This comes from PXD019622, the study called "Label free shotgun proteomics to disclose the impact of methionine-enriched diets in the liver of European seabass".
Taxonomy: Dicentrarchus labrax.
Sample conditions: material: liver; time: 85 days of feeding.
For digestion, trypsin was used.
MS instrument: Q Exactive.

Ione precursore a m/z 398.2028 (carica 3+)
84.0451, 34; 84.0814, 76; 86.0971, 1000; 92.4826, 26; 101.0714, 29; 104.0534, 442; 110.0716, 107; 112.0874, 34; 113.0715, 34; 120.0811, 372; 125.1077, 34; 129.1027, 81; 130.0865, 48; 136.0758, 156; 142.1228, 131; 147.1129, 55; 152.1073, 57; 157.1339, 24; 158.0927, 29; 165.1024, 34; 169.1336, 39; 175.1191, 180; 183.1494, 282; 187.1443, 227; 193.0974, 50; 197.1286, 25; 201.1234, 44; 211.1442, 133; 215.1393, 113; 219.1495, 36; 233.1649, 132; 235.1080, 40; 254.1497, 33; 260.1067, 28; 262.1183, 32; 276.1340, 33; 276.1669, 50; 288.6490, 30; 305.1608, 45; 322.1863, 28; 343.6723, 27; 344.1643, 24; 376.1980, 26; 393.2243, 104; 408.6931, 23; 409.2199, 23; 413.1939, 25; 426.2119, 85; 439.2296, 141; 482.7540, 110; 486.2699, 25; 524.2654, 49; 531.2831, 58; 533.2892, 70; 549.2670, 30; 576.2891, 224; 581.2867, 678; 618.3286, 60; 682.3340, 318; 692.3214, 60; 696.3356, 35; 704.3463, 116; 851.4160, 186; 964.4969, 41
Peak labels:
mz,ion
175.12,y1 +R
276.17,y2 +T
439.23,y3 +Y
576.29,y4 +H
288.65,y4^2
704.35,y5 +Q
851.42,y6 +F
426.21,y6^2
964.50,y7 +L
482.75,y7^2
531.28,y8^2 +P
158.09,y1-NH3
343.67,y5-H2O^2
344.16,y5-NH3^2
183.15,int PL-CO
211.14,int PL
276.13,int FQ
413.19,int FQH
486.27,int PLFQ
84.05,Imm-Q-NH3
86.10,Imm-L/I
101.07,Imm-Q
104.05,Imm-M
110.07,Imm-H
112.09,Imm-R-NH3
120.08,Imm-F
136.08,Imm-Y
Match: MPLFQHYTR - secure, 99%
Modified residues: none
Calculated monoisotopic mass: 1191.5859 Da
Precursor error: +0.6 ppm
Explained intensity: 57%
Backbone bonds with an ion: 8 of 8
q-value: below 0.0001
From protein: Cytosol aminopeptidase (lap3, A0A8P4GE50)
Species: Dicentrarchus labrax
Measured neutral mass: 1191.587 Da
Stretches of unproven order: none